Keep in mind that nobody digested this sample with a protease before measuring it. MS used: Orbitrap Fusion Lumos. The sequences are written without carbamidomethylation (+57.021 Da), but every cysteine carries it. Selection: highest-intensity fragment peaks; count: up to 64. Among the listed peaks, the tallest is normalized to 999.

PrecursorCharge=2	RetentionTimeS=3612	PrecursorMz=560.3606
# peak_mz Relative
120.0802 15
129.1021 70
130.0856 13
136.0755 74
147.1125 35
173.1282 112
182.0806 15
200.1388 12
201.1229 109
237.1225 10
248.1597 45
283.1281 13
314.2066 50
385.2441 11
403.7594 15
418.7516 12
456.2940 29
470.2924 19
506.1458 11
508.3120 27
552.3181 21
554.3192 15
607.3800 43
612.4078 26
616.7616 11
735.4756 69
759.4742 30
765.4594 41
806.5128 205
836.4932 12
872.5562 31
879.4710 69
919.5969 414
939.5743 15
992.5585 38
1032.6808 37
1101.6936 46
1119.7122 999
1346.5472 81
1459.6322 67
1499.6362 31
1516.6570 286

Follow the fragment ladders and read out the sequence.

Precursor m/z 560.3606 at 2+ works out to 1118.707 Da neutral mass.

y ladder as read from the C-terminus, with water plus a proton (19.018) as the base:
y1 147.1125: +128.0947 = K
y2 248.1597: +101.0472 = T
y4 508.3120: +260.1523 = a gap that fits F + L/I (order open)
y5 607.3800: +99.0680 = V
y6 735.4756: +128.0956 = K
y7 806.5128: +71.0372 = A
y8 919.5969: +113.0841 = L/I
y9 1032.6808: +113.0839 = L/I
Last y ion to whole peptide (MH+): 87.03 = S

b ions read from the N-terminal end; the starting point is a proton (1.007):
b2 201.1229: +200.1156 = a gap that fits L/I + S, or T + V (order open)
b3 314.2066: +113.0837 = L/I
b4 385.2441: +71.0375 = A
b6 612.4078: +227.1637 = a gap that fits K + V (order open)
b7 759.4742: +147.0664 = F
b8 872.5562: +113.0820 = L/I
Remaining mass between the last b ion and MH+ - H2O: 229.15 = a gap that fits K + T (order open)

The peptide assignment is SLLAKVFITK, for which the calculated mass is 1118.706 Da. The ladders do not distinguish L from I.

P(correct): 0.99
Matched peaks:
* 120.0802 = imm. F
* 129.1021 = y1-H2O
* 130.0856 = y1-NH3
* 147.1125 = y1
* 173.1282 = a2
* 201.1229 = b2
* 248.1597 = y2
* 314.2066 = b3
* 385.2441 = b4
* 403.7594 = y7^2
* 508.3120 = y4
* 607.3800 = y5
* 612.4078 = b6
* 735.4756 = y6
* 759.4742 = b7
* 806.5128 = y7
* 872.5562 = b8
* 919.5969 = y8
* 1032.6808 = y9
* 1119.7122 = precursor